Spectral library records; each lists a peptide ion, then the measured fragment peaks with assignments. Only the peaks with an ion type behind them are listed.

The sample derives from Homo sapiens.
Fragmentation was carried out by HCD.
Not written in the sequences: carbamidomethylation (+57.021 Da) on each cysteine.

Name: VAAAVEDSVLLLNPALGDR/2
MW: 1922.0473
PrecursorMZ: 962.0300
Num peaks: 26
171.112 21 b(2)
175.118 21 y(1)
228.133 7 internal-LN
242.149 65 b(3)
285.190 13 a(4)
313.185 47 b(4)
341.218 25 internal-LLN
347.166 7 y(3)
384.257 7 a(5)
412.252 16 b(5)
628.340 70 y(6)
725.350 22 b(8)-H2O
742.382 100 y(7)
824.408 23 b(9)-H2O
842.426 17 b(9)
855.465 88 y(8)
937.501 7 b(10)-H2O
955.503 15 b(10)
968.546 72 y(9)
1081.636 91 y(10)
1180.698 15 y(11)
1181.685 13 b(12)
1267.728 16 y(12)
1382.759 32 y(13)
1511.804 37 y(14)
1610.865 12 y(15)
Probability: 99%